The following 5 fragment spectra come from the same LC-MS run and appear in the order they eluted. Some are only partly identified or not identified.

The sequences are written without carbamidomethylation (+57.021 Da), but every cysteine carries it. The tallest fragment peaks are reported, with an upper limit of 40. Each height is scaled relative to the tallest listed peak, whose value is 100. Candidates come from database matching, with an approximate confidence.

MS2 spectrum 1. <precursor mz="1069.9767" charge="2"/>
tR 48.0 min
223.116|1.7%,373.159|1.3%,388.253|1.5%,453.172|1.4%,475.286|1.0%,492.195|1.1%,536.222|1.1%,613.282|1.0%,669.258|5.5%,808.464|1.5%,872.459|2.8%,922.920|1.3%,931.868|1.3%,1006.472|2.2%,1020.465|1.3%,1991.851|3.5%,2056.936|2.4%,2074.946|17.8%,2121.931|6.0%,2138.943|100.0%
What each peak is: y3 388.253 | b4 453.172 | y4 475.286 | b5-H2O 536.222 | b6 669.258 | y7-CH4SO 808.464 | y7 872.459 | y16^2+ 922.920 | b16-NH3^2+ 931.868 | y17 1991.851 | p 2138.943
Candidate peptides:
1) FM(+15.99)ASTDSSNFYLHM(+15.99)SQLK, probability 90%
Modified residues: oxidation on M2 and oxidation on M14
Theoretical neutral mass: 2137.9449 Da
Explained intensity: 78%
Bond coverage: 7 of 17
Order not shown by the fragments: A3-S4, T5-D6, S7-Y11, L12-M14, Q16-K18

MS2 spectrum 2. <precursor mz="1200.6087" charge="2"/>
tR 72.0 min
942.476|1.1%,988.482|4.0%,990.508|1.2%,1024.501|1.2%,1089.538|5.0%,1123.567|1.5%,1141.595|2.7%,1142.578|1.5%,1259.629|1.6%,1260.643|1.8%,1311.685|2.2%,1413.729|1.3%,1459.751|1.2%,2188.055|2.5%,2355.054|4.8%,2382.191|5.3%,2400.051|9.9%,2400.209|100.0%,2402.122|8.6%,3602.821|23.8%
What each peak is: y18-H2O^2+ 942.476 | y9 988.482 | b10-H2O 1024.501 | y10 1089.538 | b11-H2O 1123.567 | b11 1141.595 | y12 1259.629 | y12 M+1 1260.643 | b13 1311.685 | y14 1459.751 | y21 2188.055 | p 2400.209
Candidate peptides:
1) VIGTQNNDVTVGITPDASCIIGR, probability 60%
2) anything else, probability 40%

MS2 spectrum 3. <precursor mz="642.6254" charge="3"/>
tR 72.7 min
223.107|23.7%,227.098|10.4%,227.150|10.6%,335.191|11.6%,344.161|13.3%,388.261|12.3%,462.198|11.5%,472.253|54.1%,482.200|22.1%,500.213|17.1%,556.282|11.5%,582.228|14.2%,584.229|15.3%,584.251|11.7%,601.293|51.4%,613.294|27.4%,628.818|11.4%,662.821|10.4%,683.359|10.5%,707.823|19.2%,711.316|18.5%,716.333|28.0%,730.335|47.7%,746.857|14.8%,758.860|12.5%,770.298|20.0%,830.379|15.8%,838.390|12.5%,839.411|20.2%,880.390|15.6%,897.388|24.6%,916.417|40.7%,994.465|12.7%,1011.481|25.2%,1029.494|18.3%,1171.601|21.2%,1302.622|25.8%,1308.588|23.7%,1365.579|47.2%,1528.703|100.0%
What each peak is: a2 223.107 | y3 335.191 | y4 472.253 | int PESW 500.213 | int WEEH 582.228 | y5 601.293 | int PESWL 613.294 | y11-NH3^2+ 707.823 | y11^2+ 716.333 | y6 730.335 | y13^2+ 838.390 | b7 897.388 | y7 916.417 | y8-H2O 1011.481 | y8 1029.494 | y10 1302.622 | y12 1528.703
Candidate peptides:
1) SYFPESWLWEEHTSK, probability 99%
Modified residues: none
Theoretical neutral mass: 1924.8632 Da
Explained intensity: 59%
Bond coverage: 10 of 14
Order not shown by the fragments: S1-Y2, S6-W7, T13-K15

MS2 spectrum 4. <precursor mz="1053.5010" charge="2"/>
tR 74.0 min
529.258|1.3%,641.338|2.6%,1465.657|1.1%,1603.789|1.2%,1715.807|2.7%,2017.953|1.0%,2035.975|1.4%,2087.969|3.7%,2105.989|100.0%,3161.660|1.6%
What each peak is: b5 641.338 | y14 1465.657 | y16 1715.807 | p 2105.989
Candidate peptides:
1) NYLHIGIDAAELQMGDSMK, probability 60%
2) anything else, probability 40%

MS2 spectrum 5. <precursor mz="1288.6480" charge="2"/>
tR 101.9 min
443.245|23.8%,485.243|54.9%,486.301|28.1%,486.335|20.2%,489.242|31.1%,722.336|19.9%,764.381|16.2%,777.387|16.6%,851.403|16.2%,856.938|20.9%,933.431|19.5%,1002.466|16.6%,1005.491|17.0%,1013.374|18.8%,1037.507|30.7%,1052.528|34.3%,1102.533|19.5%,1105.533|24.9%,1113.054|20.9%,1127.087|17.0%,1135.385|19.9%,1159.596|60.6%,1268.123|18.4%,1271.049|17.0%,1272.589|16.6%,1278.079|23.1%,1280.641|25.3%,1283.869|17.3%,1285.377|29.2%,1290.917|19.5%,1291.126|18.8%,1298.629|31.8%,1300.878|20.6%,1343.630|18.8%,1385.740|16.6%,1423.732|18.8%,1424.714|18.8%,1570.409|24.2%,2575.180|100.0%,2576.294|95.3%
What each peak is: y4 486.301 | b9 1052.528 | y11 1159.596 | b11-H2O 1298.629 | y13 1423.732 | p 2576.294
Candidate peptides:
1) DELVYTFALTYTPEAFAGTPITR, probability 60%
2) anything else, probability 40%

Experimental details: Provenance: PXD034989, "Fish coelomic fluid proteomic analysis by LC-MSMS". Enzymatic digestion was performed using trypsin. MS instrument: timsTOF Pro.